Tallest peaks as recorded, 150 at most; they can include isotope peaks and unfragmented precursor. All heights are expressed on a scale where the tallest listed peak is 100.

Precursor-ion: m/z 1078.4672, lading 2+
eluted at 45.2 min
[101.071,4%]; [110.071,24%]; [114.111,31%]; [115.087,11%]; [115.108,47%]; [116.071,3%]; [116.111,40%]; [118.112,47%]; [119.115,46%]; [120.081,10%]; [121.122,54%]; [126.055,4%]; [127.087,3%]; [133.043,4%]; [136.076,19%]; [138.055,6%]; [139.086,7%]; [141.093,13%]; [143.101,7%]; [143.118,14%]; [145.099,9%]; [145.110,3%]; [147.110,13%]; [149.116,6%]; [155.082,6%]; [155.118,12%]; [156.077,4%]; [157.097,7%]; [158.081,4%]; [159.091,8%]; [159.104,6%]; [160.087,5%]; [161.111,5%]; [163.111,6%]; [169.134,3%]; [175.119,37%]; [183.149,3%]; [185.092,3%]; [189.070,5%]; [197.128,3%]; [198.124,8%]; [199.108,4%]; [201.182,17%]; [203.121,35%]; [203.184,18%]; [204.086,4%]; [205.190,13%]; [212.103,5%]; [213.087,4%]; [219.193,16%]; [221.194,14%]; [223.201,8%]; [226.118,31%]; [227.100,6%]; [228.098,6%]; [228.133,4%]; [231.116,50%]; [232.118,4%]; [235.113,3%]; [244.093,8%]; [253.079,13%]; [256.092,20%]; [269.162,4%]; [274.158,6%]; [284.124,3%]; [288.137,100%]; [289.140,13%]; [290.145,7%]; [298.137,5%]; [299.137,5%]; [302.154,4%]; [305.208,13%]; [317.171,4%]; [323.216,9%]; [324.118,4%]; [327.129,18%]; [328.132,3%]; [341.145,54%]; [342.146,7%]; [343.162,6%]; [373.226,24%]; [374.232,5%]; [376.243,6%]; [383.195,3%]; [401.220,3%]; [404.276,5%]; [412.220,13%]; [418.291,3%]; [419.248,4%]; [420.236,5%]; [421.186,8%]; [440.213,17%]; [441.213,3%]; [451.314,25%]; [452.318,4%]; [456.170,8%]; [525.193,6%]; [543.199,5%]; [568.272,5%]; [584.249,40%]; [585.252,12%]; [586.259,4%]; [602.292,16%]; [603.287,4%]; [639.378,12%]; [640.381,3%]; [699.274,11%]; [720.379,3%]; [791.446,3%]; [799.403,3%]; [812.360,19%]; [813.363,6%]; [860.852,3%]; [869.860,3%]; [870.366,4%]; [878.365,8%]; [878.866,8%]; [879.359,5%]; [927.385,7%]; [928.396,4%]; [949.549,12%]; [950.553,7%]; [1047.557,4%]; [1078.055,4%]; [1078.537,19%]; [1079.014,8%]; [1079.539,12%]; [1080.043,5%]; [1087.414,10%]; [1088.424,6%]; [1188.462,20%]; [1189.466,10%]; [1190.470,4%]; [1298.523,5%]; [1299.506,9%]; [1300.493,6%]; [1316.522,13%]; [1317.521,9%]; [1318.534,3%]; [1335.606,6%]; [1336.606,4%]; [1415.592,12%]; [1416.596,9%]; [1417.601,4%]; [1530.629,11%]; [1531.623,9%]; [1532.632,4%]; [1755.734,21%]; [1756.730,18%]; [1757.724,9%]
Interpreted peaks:
175.119  y1
421.186  y3
584.249  y4
699.274  y5
812.360  y6
927.385  y7
1087.414  y8
1188.462  y9
1316.522  y10
1415.592  y11
1530.629  y12
1755.734  y14
878.365  y14^2+
231.116  b2
288.137  b3
401.220  b4
1298.523  y10-18
1299.506  y10-17
869.860  y14-17^2+
203.121  a2
373.226  a4
302.154  int. MGI
341.145  int. PQD
343.162  int. QDV
440.213  int. PQDV
568.272  int. PQDVQ
101.071  Q immonium
133.043  C(cam) immonium
136.076  Y immonium
114.111  tag reporter
115.108  tag reporter
116.111  tag reporter
118.112  tag reporter
119.115  tag reporter
121.122  tag reporter
232.118  b2 13C
289.140  b3 13C
342.146  int. PQD 13C
374.232  a4 13C
441.213  int. PQDV 13C
585.252  y4 13C
586.259  y4 13C2
813.363  y6 13C
870.366  y14-17^2+ 13C
878.866  y14^2+ 13C
928.396  y7 13C
1088.424  y8 13C
1189.466  y9 13C
1190.470  y9 13C2
1317.521  y10 13C
1318.534  y10 13C2
1416.596  y11 13C
1417.601  y11 13C2
1531.623  y12 13C
1532.632  y12 13C2
1756.730  y14 13C
1757.724  y14 13C2
ID: VMGIPQDVQTC[Carbamidomethyl]DIDYMDR [99%]
Modifications: carbamidomethylation on C11; Formula: C89H142N24O32S3; Calculated monoisotopic mass: 2154.9384 Da; Intensity explained: 57%; Organism: Penaeus vannamei

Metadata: The biological material was derived from Penaeus vannamei. The sample: material: hepatopancreas; treatment: white spot syndrome virus infection; time: 12 h post infection. The sample was digested using trypsin. The experiment used Q Exactive HF as its mass spectrometer.